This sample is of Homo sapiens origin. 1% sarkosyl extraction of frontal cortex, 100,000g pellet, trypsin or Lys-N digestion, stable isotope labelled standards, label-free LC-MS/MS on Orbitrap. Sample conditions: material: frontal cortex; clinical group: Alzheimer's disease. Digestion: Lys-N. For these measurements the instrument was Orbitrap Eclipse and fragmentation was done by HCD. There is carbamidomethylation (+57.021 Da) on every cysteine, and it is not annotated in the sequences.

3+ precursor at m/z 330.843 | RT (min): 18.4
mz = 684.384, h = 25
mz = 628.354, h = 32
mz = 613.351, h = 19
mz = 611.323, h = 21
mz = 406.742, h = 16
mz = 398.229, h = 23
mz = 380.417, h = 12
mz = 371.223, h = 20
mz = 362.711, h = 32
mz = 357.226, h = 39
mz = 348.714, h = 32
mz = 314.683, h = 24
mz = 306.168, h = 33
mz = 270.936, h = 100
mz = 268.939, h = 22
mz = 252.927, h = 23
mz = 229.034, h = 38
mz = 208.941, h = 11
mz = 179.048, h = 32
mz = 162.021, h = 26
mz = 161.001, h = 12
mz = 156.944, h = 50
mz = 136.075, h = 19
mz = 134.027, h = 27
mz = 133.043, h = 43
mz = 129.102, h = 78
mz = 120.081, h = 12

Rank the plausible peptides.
{"KKAYHLAC": 0.98}

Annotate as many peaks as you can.
129.102 (b2(2+)), 133.043 (imm(C(cam))), 306.168 (b5-NH3(2+)), 362.711 (b6-NH3(2+)), 628.354 (b5), 179.048 (y1), 314.683 (b5(2+)), 398.229 (b7-NH3(2+)), 611.323 (b5-NH3), 371.223 (b6(2+)), 136.075 (imm(Y)), 406.742 (b7(2+))

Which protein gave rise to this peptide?
Protein kinase C and casein kinase substrate in neurons protein 1 (PACSIN1, Q9BY11), residues 157 to 164.

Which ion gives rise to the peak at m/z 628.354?
m/z 628.354 is due to b5, that is, the first 5 residues (KKAYH), charge 1+.

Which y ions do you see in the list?
y1.